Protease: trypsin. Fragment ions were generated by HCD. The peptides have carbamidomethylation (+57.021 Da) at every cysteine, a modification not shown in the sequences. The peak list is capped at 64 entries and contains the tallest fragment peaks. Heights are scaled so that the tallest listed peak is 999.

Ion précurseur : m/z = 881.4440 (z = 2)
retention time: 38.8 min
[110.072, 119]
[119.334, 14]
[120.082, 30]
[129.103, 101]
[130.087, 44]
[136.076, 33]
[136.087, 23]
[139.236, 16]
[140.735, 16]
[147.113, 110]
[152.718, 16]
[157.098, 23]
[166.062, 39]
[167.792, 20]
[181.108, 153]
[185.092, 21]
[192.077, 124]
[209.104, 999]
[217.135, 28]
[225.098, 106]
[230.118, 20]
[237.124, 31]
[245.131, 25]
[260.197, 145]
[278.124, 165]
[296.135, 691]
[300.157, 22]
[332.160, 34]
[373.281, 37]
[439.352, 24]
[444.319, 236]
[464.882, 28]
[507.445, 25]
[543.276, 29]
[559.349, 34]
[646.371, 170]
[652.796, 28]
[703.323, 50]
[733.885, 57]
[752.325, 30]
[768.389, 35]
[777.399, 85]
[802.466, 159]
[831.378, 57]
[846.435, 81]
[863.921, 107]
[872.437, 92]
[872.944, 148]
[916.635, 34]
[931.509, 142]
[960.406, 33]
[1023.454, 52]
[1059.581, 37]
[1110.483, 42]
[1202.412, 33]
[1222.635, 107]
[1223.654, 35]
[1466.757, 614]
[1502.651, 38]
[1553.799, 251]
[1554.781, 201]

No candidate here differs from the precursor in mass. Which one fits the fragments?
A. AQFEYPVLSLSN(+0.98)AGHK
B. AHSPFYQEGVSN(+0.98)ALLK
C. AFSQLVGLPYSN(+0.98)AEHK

B. Matches among the b and y ions: 1 for A, 18 for B and 1 for C.

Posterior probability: 99%
Fragment annotation: 110.072: immonium H | 120.082: immonium F | 129.103: y1-H2O | 130.087: y1-NH3 | 136.076: immonium Y | 147.113: y1 | 157.098: int GV | 181.108: a2 | 185.092: int SP | 209.104: b2 | 217.135: int PF-CO | 225.098: int HS | 245.131: int PF | 260.197: y2 | 278.124: b3-H2O | 296.135: b3 | 300.157: int N(+0.98)AL | 332.160: int SPF | 373.281: y3 | 444.319: y4 | 559.349: y5 | 646.371: y6 | 703.323: b6 | 733.885: y13++ | 768.389: y14-H2O++ | 777.399: y14++ | 802.466: y8 | 831.378: b7 | 872.437: p-H2O++ | 872.944: p-NH3++ | 931.509: y9 | 1059.581: y10 | 1222.635: y11 | 1466.757: y13 | 1553.799: y14